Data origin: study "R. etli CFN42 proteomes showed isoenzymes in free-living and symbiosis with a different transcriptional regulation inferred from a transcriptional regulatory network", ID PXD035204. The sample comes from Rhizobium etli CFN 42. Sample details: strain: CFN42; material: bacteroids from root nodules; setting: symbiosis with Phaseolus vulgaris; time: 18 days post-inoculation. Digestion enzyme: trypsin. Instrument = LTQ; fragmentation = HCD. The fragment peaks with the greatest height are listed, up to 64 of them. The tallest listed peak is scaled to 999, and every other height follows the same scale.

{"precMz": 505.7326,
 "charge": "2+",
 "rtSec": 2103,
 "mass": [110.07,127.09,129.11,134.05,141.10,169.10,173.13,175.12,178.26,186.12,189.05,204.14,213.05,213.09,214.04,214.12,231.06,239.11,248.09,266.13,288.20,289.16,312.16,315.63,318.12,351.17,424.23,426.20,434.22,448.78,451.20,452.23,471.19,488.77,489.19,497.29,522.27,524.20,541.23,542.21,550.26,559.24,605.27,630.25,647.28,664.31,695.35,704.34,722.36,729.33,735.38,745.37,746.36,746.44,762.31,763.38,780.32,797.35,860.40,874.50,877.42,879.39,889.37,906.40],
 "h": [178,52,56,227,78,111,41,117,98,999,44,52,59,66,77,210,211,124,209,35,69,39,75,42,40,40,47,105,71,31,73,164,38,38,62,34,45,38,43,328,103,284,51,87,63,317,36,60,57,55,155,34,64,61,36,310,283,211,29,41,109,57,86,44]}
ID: NVTHPDVND
Match probability: 99%
Calculated mass: 1009.4465 Da; Precursor mass error: +4.1 ppm; Explained intensity: 71%; Cleavages seen: 5 of 8; Protein's organism: Rhizobium etli; Measured neutral mass: 1009.451 Da; Residues the ladder does not order: N1-V2, T3-H4, P5-D6
Peaks accounted for:
y1	134.05
y2	248.09
y5	559.24
y7	797.35
b2	214.12
b4	452.23
b6	664.31
b7	763.38
b8	877.42
y2-NH3	231.06
y5-H2O	541.23
y5-NH3	542.21
y7-NH3	780.32
y8-NH3	879.39
b4-H2O	434.22
b6-NH3	647.28
b7-H2O	745.37
b7-NH3	746.36
b8-NH3	860.40
a2	186.12
a4	424.23
a7	735.38
internal-PD	213.09
internal-TH	239.11
internal-PDV	312.16
internal-PDVN	426.20
internal-THPD	451.20
imm(H)	110.07